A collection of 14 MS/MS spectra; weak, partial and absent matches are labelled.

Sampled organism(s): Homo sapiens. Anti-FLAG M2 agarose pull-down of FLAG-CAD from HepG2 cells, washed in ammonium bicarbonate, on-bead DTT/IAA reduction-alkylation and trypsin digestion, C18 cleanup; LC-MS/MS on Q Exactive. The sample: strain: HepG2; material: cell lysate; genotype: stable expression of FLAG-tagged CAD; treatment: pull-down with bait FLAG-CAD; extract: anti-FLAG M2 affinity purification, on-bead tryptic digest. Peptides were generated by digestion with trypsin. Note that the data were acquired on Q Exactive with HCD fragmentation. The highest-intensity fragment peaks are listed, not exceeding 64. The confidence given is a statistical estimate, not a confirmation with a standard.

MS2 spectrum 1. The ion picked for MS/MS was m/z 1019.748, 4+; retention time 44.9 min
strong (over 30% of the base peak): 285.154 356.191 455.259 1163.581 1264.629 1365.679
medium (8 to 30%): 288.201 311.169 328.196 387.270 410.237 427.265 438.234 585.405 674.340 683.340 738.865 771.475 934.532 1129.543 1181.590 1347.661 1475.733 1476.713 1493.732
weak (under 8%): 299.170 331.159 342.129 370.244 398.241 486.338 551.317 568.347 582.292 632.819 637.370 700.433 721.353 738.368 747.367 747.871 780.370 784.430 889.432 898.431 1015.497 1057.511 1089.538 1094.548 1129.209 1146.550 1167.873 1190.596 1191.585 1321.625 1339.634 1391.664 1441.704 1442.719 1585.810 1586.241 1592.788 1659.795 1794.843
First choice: no confident match
Precursor neutral mass: 4074.963 Da

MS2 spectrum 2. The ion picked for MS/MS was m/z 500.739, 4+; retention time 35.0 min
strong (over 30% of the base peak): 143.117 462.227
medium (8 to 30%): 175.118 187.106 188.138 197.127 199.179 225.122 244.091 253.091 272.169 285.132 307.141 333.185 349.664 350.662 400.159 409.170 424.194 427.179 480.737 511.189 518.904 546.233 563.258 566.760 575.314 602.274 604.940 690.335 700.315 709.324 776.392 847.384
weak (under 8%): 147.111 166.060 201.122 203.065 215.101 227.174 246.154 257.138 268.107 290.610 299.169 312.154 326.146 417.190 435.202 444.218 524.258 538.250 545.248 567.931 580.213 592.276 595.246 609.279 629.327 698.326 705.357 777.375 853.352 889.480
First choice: (cam)-LQFHDVAGDIFHQQC(cam)K
Confidence: toss-up
Other possibilities: LQFH(cam)DVAGDIFHQQC(cam)K (long shot)
Precursor neutral mass: 1998.927 Da
Ions assigned for the leading candidate:
143.117,a1
147.111,y1
187.106,internal DV-CO
215.101,internal DV
244.091,internal AGD
253.091,internal HD
257.138,internal FH-CO
285.132,internal FH
299.169,b2
307.141,y2
349.664,b5^2
350.662,y5^2
400.159,internal FHD
417.190,y3-H2O
424.194,y6^2
435.202,y3
480.737,y7^2
518.904,y13^3
538.250,y8^2
545.248,y4-H2O
546.233,y4-NH3
563.258,y4
566.760,y9^2
567.931,y14^3
602.274,y10^2
698.326,b5
700.315,y5
709.324,y12^2
847.384,y6

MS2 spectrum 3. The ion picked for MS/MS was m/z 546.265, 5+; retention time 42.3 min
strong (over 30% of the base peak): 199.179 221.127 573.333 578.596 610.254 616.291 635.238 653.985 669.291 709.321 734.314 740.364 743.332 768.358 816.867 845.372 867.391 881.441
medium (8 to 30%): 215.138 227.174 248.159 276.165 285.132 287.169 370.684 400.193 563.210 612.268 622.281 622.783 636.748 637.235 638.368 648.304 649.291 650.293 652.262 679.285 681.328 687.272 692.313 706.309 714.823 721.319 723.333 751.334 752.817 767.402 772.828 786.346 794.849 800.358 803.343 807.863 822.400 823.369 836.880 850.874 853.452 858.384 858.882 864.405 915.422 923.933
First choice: NERPDGVLLTFGGQTALNC(cam)GVELTK with a calcium ion in place of two protons (+37.947 Da); the site is not settled
Confidence: toss-up
Precursor neutral mass: 2726.289 Da
Ions assigned:
199.179,internal LL-CO
215.138,internal LT
227.174,internal LL
248.159,y2
400.193,b3
612.268,b5
622.281,y11^2
622.783,y11^2 iso1
652.262,b6-NH3
669.291,b6
706.309,y13-NH3^2
714.823,y13^2
740.364,a7
743.332,y14^2
751.334,b7-NH3
768.358,b7
807.863,y15-H2O^2
816.867,y15^2
853.452,a8
858.384,y16-H2O^2
858.882,y16-NH3^2
867.391,y16^2
881.441,b8
915.422,y17-NH3^2
923.933,y17^2

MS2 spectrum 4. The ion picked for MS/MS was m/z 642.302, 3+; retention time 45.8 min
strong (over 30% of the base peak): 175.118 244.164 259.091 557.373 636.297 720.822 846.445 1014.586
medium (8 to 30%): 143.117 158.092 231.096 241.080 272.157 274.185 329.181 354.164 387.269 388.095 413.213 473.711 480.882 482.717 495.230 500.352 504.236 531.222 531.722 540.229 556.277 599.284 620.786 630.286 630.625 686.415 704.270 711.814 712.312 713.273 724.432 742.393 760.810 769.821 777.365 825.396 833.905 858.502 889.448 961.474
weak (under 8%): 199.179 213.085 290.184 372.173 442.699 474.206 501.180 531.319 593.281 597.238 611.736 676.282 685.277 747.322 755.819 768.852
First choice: EELIAELQDC(cam)EGLIVR with a calcium ion in place of two protons (+37.947 Da) (unlocalised)
Confidence: very likely
Precursor neutral mass: 1923.884 Da
Ions assigned:
158.092,y1-NH3
175.118,y1
231.096,a2
241.080,b2-H2O
259.091,b2
274.185,y2
354.164,b3-H2O
372.173,b3
387.269,y3
500.352,y4
557.373,y5
599.284,y15^3
636.297,precursor-H2O^3
686.415,y6
711.814,y12-H2O^2
712.312,y12-NH3^2
720.822,y12^2
768.852,y13-NH3^2
777.365,y13^2
825.396,y14-NH3^2
833.905,y14^2
846.445,y7
961.474,y8

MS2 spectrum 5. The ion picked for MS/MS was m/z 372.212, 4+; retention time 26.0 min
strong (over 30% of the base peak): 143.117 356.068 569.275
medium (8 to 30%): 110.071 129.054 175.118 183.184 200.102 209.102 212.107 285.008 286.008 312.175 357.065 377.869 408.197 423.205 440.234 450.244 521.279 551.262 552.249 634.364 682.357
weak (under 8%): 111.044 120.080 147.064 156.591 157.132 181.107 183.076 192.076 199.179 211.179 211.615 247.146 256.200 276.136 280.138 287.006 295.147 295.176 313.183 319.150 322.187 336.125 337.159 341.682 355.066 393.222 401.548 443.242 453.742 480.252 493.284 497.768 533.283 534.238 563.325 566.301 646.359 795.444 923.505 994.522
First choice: (cam)-IIAHAQLLEQHR
Confidence: likely
Precursor neutral mass: 1484.819 Da
Ions assigned:
110.071,immonium H
143.117,a1
156.591,y2^2
175.118,y1
181.107,internal AH-CO
200.102,internal AQ
209.102,internal AH
212.107,y3-NH3^2
256.200,a2
276.136,y4-H2O^2
280.138,internal AHA
295.147,y2-NH3
312.175,y2
313.183,internal AQL
322.187,internal IAH
337.159,internal HAQ
341.682,y5^2
377.869,y9^3
393.222,internal IAHA
401.548,y10^3
408.197,internal AHAQ
423.205,y3-NH3
440.234,y3
450.244,internal HAQL
453.742,y7-NH3^2
497.768,y8^2
551.262,y4-H2O
552.249,y4-NH3
563.325,b5
566.301,y9^2
569.275,y4
682.357,y5
795.444,y6
923.505,y7

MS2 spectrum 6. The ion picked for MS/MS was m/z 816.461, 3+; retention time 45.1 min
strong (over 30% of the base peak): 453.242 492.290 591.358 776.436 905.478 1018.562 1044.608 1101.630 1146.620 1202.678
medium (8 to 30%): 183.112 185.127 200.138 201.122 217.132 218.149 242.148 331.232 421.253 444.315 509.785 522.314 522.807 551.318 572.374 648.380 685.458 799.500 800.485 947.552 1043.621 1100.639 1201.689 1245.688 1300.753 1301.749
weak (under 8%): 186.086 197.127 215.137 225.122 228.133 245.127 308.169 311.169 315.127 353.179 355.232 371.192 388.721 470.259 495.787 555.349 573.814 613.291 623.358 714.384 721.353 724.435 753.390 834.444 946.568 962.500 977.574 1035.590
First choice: AIVHAVGQELQVTGPFN(deam)LQLIAK
Confidence: very likely
Other possibilities: AIVHAVGQELQVTGPFNLQLIAK via the M+1 peak (long shot)
PTMs: deamidation on N17
Molecular formula: C112H183N29O32
Intensity explained: 81%
Precursor neutral mass: 2446.361 Da
Ions assigned for the leading candidate:
185.127,b2
186.086,internal GQ
200.138,y2-H2O
201.122,y2-NH3
217.132,internal PF-CO
218.149,y2
228.133,internal QV
242.148,internal LQ
245.127,internal PF
308.169,internal VHA
315.127,internal GQE
331.232,y3
353.179,internal QEL-H2O
355.232,internal LQL
371.192,internal QEL
388.721,b8^2
421.253,b4
444.315,y4
453.242,b9^2
470.259,internal ELQV
492.290,b5
509.785,b10^2
522.807,y9^2
551.318,y10^2
555.349,y5-NH3
572.374,y5
573.814,b11^2
591.358,b6
648.380,b7
685.458,y6
776.436,b8
800.485,y7
905.478,b9
947.552,y8
1018.562,b10
1044.608,y9
1101.630,y10
1146.620,b11
1202.678,y11
1245.688,b12
1301.749,y12

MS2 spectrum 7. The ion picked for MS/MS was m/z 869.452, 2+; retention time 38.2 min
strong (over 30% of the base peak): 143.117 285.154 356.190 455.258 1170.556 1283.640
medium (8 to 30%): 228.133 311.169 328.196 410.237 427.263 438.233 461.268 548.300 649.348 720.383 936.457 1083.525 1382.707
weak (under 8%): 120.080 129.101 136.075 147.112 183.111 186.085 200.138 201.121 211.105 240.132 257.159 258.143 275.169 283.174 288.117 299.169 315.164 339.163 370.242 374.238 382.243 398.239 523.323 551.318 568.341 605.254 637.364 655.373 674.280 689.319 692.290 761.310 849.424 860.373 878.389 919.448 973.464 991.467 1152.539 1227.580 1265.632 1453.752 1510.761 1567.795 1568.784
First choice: (cam)-LGGAVLSFSEATSSVQK
Confidence: likely
Precursor neutral mass: 1736.889 Da
Ions assigned:
120.080,immonium F
129.101,y1-H2O
143.117,a1
147.112,y1
183.111,internal LS-H2O
186.085,internal GGA
200.138,a2
201.121,internal LS
228.133,b2
257.159,a3
258.143,y2-NH3
275.169,y2
285.154,b3
288.117,internal SEA
315.164,internal SVQ
328.196,a4
356.190,b4
374.238,y3
427.263,a5
455.258,b5
461.268,y4
548.300,y5
568.341,b6
637.364,b7-H2O
649.348,y6
655.373,b7
720.383,y7
849.424,y8
936.457,y9
1083.525,y10
1152.539,y11-H2O
1170.556,y11
1265.632,y12-H2O
1283.640,y12
1382.707,y13
1453.752,y14
1510.761,y15
1567.795,y16

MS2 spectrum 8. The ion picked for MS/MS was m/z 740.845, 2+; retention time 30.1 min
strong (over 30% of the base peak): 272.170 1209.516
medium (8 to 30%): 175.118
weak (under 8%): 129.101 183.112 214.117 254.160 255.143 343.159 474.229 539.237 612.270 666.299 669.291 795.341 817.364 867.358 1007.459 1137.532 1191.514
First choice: VNEISVEVDSDPR plus a sodium ion in place of a proton (+21.982 Da), site not determined
Confidence: toss-up
Precursor neutral mass: 1479.675 Da
Ions assigned:
175.118,y1
214.117,b2
254.160,y2-H2O
255.143,y2-NH3
272.170,y2
474.229,y4
817.364,y7
1007.459,b9
1191.514,b11-H2O
1209.516,b11

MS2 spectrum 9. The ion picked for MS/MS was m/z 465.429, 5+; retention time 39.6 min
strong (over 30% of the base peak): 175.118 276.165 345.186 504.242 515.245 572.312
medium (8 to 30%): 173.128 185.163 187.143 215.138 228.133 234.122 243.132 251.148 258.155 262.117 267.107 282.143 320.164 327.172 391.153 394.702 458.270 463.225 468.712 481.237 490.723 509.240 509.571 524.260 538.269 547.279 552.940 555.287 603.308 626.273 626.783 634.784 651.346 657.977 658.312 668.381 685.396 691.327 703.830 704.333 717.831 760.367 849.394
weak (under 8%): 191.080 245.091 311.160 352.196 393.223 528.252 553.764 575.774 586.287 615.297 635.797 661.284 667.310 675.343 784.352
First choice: unknown
Precursor neutral mass: 2322.109 Da

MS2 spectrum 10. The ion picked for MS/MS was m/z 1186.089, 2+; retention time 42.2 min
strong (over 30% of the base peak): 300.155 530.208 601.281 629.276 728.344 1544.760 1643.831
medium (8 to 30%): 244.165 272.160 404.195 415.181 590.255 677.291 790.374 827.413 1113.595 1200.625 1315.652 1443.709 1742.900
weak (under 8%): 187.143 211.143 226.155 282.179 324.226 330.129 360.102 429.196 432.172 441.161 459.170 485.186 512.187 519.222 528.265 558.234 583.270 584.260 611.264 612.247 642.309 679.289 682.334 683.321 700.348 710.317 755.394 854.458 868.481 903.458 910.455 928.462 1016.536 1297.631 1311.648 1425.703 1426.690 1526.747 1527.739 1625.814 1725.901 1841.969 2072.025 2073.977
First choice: (cam)-IEDDVVVTQDSPLILSADC(cam)PK
Confidence: likely
Other possibilities: IE(cam)DDVVVTQDSPLILSADC(cam)PK (long shot)
Precursor neutral mass: 2370.163 Da
Ions assigned for the leading candidate:
211.143,internal PL
226.155,y2-H2O
244.165,y2
272.160,a2
300.155,b2
324.226,internal PLI
330.129,internal DDV
360.102,internal EDD
404.195,y3
415.181,b3
429.196,internal DDVV
432.172,internal TQDS
459.170,internal EDDV
519.222,y4
530.208,b4
590.255,y5
601.281,a5
611.264,b5-H2O
629.276,b5
677.291,y6
700.348,a6
728.344,b6
790.374,y7
827.413,b7
903.458,y8
910.455,b8-H2O
928.462,b8
1016.536,y9
1113.595,y10
1200.625,y11
1297.631,y12-H2O
1315.652,y12
1425.703,y13-H2O
1426.690,y13-NH3
1443.709,y13
1526.747,y14-H2O
1527.739,y14-NH3
1544.760,y14
1625.814,y15-H2O
1643.831,y15
1742.900,y16
1841.969,y17
2072.025,y19

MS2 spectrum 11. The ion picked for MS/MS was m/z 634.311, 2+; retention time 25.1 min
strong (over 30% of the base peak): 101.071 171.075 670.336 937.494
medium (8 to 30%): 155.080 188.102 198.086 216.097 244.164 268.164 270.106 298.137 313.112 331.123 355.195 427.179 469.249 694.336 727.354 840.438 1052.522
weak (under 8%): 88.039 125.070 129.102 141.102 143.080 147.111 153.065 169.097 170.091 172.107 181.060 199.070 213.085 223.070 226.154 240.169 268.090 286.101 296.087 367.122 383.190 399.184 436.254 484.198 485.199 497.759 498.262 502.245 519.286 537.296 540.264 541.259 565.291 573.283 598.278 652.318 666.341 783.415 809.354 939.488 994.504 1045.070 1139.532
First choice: (cam)-ASDPGLPAEEPK
Confidence: likely
Precursor neutral mass: 1266.607 Da
Ions assigned:
88.039,immonium D
101.071,a1
129.102,y1-H2O
141.102,internal PA-CO
147.111,y1
155.080,internal PG
169.097,internal PA
188.102,a2
198.086,b2-H2O
213.085,internal DP
216.097,b2
226.154,y2-H2O
244.164,y2
268.164,internal PGL
270.106,internal DPG
298.137,internal PAE
313.112,b3-H2O
331.123,b3
355.195,y3-H2O
383.190,internal DPGL
427.179,internal PAEE
436.254,internal PGLPA
469.249,y9^2
485.199,b5
502.245,y4
565.291,internal PGLPAE
573.283,y5
598.278,b6
652.318,y6-H2O
670.336,y6
783.415,y7
840.438,y8
937.494,y9
1052.522,y10

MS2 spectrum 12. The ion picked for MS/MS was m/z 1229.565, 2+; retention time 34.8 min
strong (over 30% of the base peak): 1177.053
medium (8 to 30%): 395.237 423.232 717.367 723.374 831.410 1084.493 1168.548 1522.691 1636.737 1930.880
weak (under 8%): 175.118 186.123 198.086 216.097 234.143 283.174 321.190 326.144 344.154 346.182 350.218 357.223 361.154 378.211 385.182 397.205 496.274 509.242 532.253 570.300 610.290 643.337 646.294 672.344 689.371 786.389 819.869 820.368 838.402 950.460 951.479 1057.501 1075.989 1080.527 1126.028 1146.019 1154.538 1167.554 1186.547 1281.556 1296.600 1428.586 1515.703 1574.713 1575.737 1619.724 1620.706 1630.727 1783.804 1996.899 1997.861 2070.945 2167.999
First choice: K(glut)PGMFFNPEESELDLTYGNR
Confidence: very likely
PTMs: glutarylation on K1
Molecular formula: C109H160N26O37S
Intensity explained: 29%
Precursor neutral mass: 2457.115 Da
Ions assigned:
175.118,y1
346.182,y3
397.205,b3
509.242,y4
610.290,y5
723.374,y6
838.402,y7
951.479,y8
1080.527,y9
1167.554,y10
1296.600,y11
1522.691,y13
1619.724,y14-NH3
1620.706,b13
1636.737,y14
1783.804,y15
1930.880,y16

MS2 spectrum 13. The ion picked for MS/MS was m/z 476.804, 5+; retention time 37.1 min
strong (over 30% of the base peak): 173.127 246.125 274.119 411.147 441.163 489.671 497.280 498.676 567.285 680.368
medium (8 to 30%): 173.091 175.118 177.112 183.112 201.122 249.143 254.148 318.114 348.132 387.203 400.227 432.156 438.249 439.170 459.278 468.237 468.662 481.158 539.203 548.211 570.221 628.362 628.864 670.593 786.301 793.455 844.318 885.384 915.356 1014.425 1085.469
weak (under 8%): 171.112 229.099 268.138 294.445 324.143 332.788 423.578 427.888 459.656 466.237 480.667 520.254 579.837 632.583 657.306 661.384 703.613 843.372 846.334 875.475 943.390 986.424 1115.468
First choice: VTAVDWHFEEAVDGEC(cam)PPQR with a calcium ion in place of two protons (+37.947 Da) (unlocalised)
Confidence: very likely
Precursor neutral mass: 2378.984 Da
Ions assigned:
171.112,internal AV
173.091,internal TA
173.127,a2
175.118,y1
183.112,b2-H2O
201.122,b2
249.143,y4^2
254.148,b3-H2O
324.143,internal WH
400.227,y3
432.156,y7-H2O^2
439.170,internal DWH
441.163,y7^2
468.237,b5-H2O
489.671,y8-H2O^2
497.280,y4
498.676,y8^2
539.203,y9-H2O^2
548.211,y9^2
570.221,y14^3
657.306,y5
670.593,y16^3
703.613,y17^3
786.301,y13^2

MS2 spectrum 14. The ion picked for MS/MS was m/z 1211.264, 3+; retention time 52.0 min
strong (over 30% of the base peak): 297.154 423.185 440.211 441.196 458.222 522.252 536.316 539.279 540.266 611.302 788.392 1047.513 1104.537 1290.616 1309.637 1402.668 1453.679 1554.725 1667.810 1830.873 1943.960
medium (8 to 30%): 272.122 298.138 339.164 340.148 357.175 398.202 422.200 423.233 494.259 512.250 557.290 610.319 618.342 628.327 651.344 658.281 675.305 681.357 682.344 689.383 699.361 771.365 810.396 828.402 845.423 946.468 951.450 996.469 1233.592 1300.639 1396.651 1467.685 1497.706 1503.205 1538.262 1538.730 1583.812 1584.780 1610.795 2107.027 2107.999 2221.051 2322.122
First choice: QIDTVAAEWPAQTNYLYLTYWGTTH(cam)DLTFR
Confidence: likely
Precursor neutral mass: 3630.770 Da
Ions assigned:
272.122,internal AAE
297.154,internal PAQ
339.164,b3-H2O
340.148,b3-NH3
357.175,b3
398.202,internal PAQT
423.233,y3
440.211,b4-H2O
441.196,b4-NH3
458.222,b4
536.316,y4
539.279,b5-H2O
540.266,b5-NH3
557.290,b5
610.319,b6-H2O
611.302,b6-NH3
628.327,b6
651.344,y5
675.305,internal PAQTNY
681.357,b7-H2O
682.344,b7-NH3
699.361,b7
810.396,b8-H2O
828.402,b8
845.423,y6
946.468,y7
996.469,b9-H2O
1047.513,y8
1104.537,y9
1290.616,y10
1309.637,y21^2
1402.668,y22^2
1453.679,y11
1554.725,y12
1667.810,y13
1830.873,y14
1943.960,y15
2107.027,y16
2221.051,y17
2322.122,y18